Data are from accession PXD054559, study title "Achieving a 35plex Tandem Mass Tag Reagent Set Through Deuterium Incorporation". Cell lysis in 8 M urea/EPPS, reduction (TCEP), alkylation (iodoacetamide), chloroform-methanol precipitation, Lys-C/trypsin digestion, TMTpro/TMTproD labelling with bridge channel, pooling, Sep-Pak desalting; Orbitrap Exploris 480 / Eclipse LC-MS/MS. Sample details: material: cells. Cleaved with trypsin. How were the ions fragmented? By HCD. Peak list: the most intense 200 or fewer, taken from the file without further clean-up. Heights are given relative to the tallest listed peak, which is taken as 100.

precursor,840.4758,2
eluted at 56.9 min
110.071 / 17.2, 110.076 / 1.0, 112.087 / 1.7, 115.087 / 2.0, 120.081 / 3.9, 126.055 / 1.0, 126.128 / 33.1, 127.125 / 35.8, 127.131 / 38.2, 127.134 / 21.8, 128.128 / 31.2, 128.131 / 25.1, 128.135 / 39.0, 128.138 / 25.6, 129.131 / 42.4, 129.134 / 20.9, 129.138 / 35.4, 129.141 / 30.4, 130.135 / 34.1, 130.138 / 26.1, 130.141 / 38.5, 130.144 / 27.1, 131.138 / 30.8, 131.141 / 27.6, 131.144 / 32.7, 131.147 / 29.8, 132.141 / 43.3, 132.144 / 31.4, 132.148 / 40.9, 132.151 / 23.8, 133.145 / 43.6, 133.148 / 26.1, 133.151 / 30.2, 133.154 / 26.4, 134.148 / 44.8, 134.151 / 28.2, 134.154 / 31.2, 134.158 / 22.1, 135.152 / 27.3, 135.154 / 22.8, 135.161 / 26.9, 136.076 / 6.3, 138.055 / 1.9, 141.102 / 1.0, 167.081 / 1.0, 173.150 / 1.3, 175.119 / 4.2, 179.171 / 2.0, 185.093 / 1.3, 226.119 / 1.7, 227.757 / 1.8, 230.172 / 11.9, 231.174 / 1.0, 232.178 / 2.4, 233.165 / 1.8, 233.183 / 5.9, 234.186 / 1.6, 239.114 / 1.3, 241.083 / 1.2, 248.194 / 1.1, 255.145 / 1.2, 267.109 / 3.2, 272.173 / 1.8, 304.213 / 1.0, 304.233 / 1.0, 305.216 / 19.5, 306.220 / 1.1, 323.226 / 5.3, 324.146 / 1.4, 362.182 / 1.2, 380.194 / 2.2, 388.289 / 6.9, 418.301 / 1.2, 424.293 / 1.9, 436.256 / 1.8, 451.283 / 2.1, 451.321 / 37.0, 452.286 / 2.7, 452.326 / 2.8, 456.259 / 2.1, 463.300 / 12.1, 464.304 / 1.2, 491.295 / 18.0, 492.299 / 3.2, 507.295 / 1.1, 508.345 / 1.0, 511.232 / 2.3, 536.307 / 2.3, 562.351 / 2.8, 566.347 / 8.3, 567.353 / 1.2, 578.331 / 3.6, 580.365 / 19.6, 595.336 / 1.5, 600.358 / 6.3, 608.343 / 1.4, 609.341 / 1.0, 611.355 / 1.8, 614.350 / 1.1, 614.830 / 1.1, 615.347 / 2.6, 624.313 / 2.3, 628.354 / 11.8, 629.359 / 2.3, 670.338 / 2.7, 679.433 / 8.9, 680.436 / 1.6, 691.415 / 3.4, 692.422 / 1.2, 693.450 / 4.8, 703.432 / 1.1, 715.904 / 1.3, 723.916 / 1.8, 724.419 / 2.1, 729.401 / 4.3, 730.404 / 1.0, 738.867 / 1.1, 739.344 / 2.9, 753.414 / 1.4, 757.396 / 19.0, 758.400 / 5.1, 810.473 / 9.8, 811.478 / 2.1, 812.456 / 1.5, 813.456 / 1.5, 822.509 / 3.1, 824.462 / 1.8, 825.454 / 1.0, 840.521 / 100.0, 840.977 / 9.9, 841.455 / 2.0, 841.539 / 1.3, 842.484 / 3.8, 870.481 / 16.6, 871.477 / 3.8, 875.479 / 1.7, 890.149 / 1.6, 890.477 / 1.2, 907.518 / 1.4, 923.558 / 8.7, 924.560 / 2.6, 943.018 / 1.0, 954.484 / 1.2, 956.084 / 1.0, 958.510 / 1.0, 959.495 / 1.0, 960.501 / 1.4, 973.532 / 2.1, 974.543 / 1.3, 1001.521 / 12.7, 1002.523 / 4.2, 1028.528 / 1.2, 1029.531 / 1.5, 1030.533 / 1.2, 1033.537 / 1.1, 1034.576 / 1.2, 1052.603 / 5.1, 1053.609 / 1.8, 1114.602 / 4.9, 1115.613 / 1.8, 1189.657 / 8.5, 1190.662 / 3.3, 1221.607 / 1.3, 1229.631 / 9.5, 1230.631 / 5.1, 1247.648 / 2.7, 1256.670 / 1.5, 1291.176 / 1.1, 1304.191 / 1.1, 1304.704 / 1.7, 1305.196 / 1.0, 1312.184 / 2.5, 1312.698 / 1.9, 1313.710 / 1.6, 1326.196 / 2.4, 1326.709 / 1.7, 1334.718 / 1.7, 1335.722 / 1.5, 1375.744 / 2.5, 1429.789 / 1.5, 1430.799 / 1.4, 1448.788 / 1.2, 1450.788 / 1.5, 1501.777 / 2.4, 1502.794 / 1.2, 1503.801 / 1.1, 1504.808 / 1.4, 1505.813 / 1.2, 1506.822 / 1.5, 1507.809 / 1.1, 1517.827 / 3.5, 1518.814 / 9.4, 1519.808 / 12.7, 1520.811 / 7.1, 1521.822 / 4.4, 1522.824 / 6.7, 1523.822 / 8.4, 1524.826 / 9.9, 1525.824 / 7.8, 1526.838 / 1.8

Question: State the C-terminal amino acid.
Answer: K, that is, lysine.

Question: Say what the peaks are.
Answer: 451.321 y1+ +K(tmtpro) | 566.347 y2+ +D | 679.433 y3+ +L | 810.473 y4+ +M | 923.558 y5+ +L | 1052.603 y6+ +E | 1189.657 y7+ +H | 595.336 y7++ | 491.295 b1+ +(tmtpro)-W | 628.354 b2+ +H | 757.396 b3+ +E | 870.481 b4+ +L | 1001.521 b5+ +M | 1114.602 b6+ +L | 1229.631 b7+ +D | 463.300 a1+ | 600.358 a2+ | 729.401 a3+ | 842.484 a4+ | 973.532 a5+ | 239.114 HE-CO internal | 267.109 HE internal | 362.182 HEL-H2O internal | 380.194 HEL internal | 511.232 HELM internal | 110.071 imm. H | 305.216 tag ion | 126.128 reporter | 127.125 reporter | 127.131 reporter | 127.134 reporter | 128.128 reporter | 128.131 reporter | 128.135 reporter | 128.138 reporter | 129.131 reporter | 129.134 reporter | 129.138 reporter | 129.141 reporter | 130.135 reporter | 130.138 reporter | 130.141 reporter | 130.144 reporter | 131.138 reporter | 131.141 reporter | 131.144 reporter | 131.147 reporter | 132.141 reporter | 132.144 reporter | 132.148 reporter | 132.151 reporter | 133.145 reporter | 133.148 reporter | 133.151 reporter | 133.154 reporter | 134.148 reporter | 134.151 reporter | 134.154 reporter | 134.158 reporter | 135.152 reporter | 135.154 reporter | 135.161 reporter | 306.220 tag ion 13C | 452.326 y1+ 13C | 464.304 a1+ 13C | 492.299 b1+ 13C | 567.353 y2+ 13C | 629.359 b2+ 13C | 680.436 y3+ 13C | 730.404 a3+ 13C | 758.400 b3+ 13C | 811.478 y4+ 13C | 871.477 b4+ 13C | 924.560 y5+ 13C | 974.543 a5+ 13C | 1002.523 b5+ 13C | 1053.609 y6+ 13C | 1115.613 b6+ 13C | 1190.662 y7+ 13C | 1230.631 b7+ 13C

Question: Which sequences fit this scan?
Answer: (tmtpro)-WHELMLDK(tmtpro) (99%)